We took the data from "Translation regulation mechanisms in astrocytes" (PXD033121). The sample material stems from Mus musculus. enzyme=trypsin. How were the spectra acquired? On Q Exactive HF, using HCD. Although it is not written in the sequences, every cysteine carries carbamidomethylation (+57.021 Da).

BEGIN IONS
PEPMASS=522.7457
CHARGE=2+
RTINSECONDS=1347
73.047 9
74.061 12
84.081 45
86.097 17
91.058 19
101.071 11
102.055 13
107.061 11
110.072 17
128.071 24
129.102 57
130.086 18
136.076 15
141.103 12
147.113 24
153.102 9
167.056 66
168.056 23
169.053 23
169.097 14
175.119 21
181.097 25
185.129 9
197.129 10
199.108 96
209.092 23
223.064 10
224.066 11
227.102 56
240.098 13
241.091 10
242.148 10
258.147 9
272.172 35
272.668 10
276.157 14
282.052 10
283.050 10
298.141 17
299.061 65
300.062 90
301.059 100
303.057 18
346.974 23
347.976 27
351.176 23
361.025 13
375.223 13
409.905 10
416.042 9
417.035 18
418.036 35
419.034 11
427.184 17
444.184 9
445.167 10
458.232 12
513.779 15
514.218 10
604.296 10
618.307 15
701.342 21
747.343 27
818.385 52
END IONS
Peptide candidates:
- [Delta:H(2)C(2)]-EAAEQDVEK, very likely, 85%
- other, long shot, 15%
Modifications: an acetaldehyde adduct on the N-terminus
Precursor error: -0.3 ppm
Bonds covered: 6 of 8
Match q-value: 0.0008
Protein match: Large ribosomal subunit protein eL13 (Rpl13, P47963)
Taxon: Mus musculus
Observed mass: 1043.477 Da
Order taken from the database: E1-A2, Q5-D6
Peak identities:
147.113,y1+
276.157,y2+
375.223,y3+
618.307,y5+
747.343,y6+
818.385,y7+
227.102,b2+
298.141,b3+
427.184,b4+
129.102,y1-H2O+
130.086,y1-NH3+
258.147,y2-H2O+
209.092,b2-H2O+
128.071,a1+
199.108,a2+
84.081,immonium K-NH3
101.071,immonium Q
102.055,immonium E